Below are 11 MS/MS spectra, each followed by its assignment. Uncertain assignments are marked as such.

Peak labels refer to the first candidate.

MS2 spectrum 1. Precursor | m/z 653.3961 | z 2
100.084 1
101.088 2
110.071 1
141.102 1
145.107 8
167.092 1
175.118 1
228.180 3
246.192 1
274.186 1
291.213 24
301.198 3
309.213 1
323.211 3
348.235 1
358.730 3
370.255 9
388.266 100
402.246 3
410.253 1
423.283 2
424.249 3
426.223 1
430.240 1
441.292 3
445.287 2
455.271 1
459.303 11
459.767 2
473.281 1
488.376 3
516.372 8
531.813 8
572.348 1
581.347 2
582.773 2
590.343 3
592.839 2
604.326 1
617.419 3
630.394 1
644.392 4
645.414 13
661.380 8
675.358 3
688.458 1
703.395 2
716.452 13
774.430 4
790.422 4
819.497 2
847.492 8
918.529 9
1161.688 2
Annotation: 291.213 (y1); 388.266 (y2); 459.303 (y3); 590.343 (y4); 661.380 (y5); 790.422 (y6); 531.813 (y7²⁺); 516.372 (b2); 645.414 (b3); 716.452 (b4); 358.730 (b4²⁺); 847.492 (b5); 424.249 (b5²⁺); 918.529 (b6); 459.767 (b6²⁺); 274.186 (y1-NH3); 370.255 (y2-H2O); 441.292 (y3-H2O); 488.376 (a2); 617.419 (a3); 688.458 (a4); 819.497 (a5); 644.392 (precursor-H2O²⁺); 402.246 (int K(itraq4)E); 455.271 (int K(itraq4)EA-H2O); 473.281 (int K(itraq4)EA); 604.326 (int K(itraq4)EAM)
Interpretation: (itraq4)-VK(itraq4)EAMAPK(itraq4) (prob. 99%)
Formula: C50[13C]9H104N13[15N]3O14S
Monoisotopic mass: 1304.7852 Da
Organism: Bos taurus

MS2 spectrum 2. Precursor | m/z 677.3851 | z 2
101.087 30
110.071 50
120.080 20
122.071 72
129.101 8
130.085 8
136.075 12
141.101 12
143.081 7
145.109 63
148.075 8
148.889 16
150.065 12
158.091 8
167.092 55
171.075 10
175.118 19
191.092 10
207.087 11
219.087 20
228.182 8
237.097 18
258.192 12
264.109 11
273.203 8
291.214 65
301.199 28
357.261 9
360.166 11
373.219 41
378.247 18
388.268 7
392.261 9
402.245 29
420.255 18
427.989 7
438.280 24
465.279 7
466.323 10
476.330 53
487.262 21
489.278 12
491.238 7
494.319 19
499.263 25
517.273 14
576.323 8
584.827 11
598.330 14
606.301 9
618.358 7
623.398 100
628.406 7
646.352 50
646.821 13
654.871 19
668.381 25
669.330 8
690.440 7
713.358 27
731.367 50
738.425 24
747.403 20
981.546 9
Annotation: none
Interpretation: unknown

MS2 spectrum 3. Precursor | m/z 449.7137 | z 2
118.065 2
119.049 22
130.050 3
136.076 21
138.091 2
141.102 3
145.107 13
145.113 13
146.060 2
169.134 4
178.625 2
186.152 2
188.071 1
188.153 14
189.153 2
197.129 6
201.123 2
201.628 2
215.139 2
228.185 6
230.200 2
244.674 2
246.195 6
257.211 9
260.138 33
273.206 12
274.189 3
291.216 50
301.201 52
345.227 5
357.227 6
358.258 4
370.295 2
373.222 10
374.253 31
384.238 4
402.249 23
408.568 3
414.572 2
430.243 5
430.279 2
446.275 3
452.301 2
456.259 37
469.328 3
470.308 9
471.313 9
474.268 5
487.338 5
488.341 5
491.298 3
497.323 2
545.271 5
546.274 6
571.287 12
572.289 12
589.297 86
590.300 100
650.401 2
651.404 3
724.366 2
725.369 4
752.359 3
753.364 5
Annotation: 373.222 (y3); 430.243 (y4); 725.369 (y7); 571.287 (y6-NH3)
Interpretation: (ac)-MHSAGTPR (prob. 30%)

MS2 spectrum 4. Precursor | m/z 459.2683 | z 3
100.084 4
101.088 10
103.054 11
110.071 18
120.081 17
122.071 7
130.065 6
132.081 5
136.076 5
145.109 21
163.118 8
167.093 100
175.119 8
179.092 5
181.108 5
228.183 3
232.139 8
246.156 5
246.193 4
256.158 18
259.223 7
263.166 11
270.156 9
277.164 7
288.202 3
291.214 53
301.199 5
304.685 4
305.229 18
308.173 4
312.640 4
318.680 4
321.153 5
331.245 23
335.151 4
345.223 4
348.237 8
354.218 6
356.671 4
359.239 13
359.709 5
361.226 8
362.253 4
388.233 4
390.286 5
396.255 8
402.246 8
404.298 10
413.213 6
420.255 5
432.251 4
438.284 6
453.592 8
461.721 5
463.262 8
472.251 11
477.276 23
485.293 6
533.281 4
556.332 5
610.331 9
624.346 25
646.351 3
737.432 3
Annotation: none
Interpretation: unassigned

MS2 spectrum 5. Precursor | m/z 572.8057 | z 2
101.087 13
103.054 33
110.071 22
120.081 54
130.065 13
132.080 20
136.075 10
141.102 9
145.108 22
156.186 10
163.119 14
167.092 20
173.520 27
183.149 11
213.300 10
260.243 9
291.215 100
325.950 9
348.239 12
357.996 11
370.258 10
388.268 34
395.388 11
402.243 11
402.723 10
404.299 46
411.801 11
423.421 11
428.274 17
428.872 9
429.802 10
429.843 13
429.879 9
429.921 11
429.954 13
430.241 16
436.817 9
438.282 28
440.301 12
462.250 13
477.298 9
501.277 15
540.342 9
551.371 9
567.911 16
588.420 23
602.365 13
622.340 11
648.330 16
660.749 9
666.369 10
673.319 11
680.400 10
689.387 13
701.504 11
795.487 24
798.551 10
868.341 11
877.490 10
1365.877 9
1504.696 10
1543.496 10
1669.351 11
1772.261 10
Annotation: none
Interpretation: no confident match

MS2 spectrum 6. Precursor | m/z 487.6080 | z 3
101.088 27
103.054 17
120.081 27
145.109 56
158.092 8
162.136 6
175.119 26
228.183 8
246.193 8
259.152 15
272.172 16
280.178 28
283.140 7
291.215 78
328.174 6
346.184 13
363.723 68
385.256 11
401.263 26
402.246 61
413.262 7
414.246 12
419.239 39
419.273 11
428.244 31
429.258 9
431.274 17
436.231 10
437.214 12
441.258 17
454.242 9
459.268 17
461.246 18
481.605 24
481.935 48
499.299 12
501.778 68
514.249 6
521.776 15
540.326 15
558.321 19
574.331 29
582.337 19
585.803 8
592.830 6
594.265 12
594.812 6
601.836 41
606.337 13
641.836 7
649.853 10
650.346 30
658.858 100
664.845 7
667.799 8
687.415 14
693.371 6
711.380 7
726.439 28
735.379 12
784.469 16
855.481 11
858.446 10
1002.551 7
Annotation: none
Interpretation: unknown

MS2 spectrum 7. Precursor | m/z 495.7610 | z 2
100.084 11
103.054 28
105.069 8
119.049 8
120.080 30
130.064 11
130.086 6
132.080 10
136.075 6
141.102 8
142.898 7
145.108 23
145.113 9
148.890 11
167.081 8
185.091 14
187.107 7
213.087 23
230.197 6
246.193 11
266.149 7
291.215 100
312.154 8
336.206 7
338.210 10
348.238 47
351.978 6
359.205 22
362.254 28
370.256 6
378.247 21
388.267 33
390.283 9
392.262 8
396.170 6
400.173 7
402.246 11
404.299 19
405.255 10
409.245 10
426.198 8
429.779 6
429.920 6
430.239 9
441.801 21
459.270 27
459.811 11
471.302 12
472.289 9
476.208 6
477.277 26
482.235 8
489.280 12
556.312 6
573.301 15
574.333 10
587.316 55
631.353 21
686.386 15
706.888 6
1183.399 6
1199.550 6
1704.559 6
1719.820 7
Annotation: none
Interpretation: not identified

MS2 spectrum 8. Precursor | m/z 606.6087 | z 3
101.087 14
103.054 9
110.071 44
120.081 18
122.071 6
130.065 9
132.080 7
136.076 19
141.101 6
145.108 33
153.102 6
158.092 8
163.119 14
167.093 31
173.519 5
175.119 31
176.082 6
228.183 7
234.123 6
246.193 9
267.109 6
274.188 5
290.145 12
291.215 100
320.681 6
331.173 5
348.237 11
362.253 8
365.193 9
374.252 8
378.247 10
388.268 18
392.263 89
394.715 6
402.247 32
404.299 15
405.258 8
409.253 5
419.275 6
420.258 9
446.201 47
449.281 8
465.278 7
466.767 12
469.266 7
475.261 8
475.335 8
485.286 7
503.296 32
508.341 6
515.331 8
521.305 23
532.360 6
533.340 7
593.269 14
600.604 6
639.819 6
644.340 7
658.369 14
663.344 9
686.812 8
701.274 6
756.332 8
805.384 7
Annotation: none
Interpretation: no confident match

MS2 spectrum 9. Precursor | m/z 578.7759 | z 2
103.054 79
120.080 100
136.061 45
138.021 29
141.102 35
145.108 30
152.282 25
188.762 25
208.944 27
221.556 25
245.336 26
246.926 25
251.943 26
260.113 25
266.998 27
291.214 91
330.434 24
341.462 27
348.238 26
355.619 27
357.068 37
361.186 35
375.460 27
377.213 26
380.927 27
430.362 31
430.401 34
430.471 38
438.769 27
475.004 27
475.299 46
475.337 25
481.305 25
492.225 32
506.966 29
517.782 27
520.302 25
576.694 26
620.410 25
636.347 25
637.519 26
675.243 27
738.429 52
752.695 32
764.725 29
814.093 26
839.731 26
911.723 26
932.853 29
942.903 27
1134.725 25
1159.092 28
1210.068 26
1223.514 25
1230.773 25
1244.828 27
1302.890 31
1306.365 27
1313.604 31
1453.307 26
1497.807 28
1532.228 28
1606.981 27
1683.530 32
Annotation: 291.214 (y1); 348.238 (y2); 361.186 (b2); 492.225 (b3); 145.108 (intact tag)
Interpretation: (itraq4)-ESMDDSGK(itraq4) (prob. 30%)

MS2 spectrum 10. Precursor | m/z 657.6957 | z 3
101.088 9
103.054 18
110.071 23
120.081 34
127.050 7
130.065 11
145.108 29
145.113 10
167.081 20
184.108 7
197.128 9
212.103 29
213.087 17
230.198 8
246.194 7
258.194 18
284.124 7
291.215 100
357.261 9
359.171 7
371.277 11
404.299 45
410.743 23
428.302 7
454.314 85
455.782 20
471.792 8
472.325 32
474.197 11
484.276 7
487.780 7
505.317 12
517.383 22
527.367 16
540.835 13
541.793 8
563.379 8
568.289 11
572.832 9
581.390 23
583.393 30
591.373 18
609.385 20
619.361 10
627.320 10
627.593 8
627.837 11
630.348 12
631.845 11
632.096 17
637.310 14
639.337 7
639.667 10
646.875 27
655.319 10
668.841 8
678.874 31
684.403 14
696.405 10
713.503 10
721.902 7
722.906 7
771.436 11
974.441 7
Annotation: 472.325 (y4); 684.403 (y6); 771.436 (y7); 454.314 (y4-H2O); 110.071 (Imm-H); 120.081 (Imm-F); 145.108 (intact tag)
Interpretation: (itraq4)-GVTSVSQIFHSPDLAIR (prob. 55%)

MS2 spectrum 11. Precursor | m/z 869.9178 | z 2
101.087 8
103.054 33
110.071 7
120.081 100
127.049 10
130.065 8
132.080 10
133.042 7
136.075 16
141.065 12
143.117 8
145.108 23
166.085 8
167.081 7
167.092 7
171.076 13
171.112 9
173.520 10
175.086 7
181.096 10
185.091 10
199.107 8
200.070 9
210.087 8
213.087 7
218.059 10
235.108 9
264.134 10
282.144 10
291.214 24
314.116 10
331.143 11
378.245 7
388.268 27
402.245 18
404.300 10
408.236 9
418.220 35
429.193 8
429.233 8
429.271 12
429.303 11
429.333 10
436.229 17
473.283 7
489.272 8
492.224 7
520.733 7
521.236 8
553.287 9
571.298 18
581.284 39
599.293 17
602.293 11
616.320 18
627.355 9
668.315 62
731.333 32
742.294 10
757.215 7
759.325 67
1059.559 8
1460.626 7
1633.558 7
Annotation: none
Interpretation: no reliable match

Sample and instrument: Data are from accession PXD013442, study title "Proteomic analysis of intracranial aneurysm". The sample originates from Homo sapiens. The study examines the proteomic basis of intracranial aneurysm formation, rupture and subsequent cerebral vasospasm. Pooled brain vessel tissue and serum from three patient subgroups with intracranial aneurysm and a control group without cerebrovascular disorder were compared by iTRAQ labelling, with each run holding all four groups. The sample: material: brain vessel tissue; groups in itraq mix: control and three intracranial aneurysm subgroups (pooled). Enzyme used for proteolysis: trypsin. For these measurements the instrument was LTQ Orbitrap and fragmentation was done by HCD.